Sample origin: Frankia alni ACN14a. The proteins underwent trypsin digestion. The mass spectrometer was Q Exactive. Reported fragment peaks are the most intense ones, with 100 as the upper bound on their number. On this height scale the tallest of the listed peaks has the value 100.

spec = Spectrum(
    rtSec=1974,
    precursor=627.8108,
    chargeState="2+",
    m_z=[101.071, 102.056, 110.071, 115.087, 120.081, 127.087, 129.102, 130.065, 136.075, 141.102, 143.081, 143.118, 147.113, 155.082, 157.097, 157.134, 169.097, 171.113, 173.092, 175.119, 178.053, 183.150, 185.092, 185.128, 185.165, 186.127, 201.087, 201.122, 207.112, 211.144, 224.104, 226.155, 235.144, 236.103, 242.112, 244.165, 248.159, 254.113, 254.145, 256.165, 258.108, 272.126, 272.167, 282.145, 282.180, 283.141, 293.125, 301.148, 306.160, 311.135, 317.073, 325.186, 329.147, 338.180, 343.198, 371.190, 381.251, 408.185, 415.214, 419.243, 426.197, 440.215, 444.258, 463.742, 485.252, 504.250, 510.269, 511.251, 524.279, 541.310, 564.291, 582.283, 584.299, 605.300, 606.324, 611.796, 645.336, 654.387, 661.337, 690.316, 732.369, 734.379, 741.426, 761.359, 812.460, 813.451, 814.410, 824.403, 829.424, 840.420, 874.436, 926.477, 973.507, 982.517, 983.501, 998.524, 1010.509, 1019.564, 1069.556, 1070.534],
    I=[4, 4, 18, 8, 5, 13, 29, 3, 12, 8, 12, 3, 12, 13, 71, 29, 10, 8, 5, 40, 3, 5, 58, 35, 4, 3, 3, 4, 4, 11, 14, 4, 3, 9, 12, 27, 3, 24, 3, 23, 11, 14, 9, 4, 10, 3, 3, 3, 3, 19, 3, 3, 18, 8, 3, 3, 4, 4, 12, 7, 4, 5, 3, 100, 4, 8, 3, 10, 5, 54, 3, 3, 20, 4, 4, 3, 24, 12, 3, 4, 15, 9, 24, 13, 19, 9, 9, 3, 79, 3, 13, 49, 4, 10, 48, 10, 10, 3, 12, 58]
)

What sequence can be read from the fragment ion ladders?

The neutral mass of the precursor (m/z 627.8108, 2+) is 1253.607 Da.

y series (read from the C-terminus; start 19.018, water plus a proton):
y1 175.119: +156.101 = R
y2 306.160: +131.041 = M
y3 419.243: +113.083 = L/I
y5 645.336: +226.093 = a gap consistent with E + P
y6 732.369: +87.033 = S
y7 829.424: +97.055 = P
y8 926.477: +97.053 = P
y9 983.501: +57.024 = G
y10 1070.534: +87.033 = S
Gap between the last y ion and the whole peptide (MH+): 184.08 = a gap consistent with P + S

Reading the b ions from the N-terminus, with a proton (1.007) as the start:
b2 185.092: +184.085 = a gap consistent with P + S
b3 272.126: +87.034 = S
b4 329.147: +57.021 = G
b5 426.197: +97.050 = P

That gives <gap 184.085>SGPPS<gap 226.093>LMR; these steps do not settle the rest. L stands for leucine or isoleucine, which have the same mass.

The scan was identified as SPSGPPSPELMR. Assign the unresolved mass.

184.085 Da is SP, whose residues add up to 184.085.
226.093 Da is PE, whose residues add up to 226.095.
Total: 1253.607 Da calculated, 1253.607 Da from the precursor.

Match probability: 99%
Labelled peaks:
m/z 102.056: Imm-E
m/z 127.087: internal GP-CO
m/z 155.082: internal GP
m/z 157.097: a2
m/z 175.119: y1
m/z 185.092: b2
m/z 224.104: internal PSG-H2O
m/z 242.112: internal PSG
m/z 254.113: b3-H2O
m/z 272.126: b3
m/z 282.145: internal PPS
m/z 306.160: y2
m/z 311.135: b4-H2O
m/z 329.147: b4
m/z 408.185: b5-H2O
m/z 415.214: y7^2+
m/z 419.243: y3
m/z 426.197: b5
m/z 463.742: y8^2+
m/z 584.299: y11^2+
m/z 645.336: y5
m/z 732.369: y6
m/z 829.424: y7
m/z 926.477: y8
m/z 983.501: y9
m/z 1070.534: y10
Probable co-eluting peptide: APLVIAADGNSAR [z=2] - b2 169.097, b3 282.180, b4 381.251, y5 504.250, y7 690.316, y8 761.359, y9 874.436, y10 973.507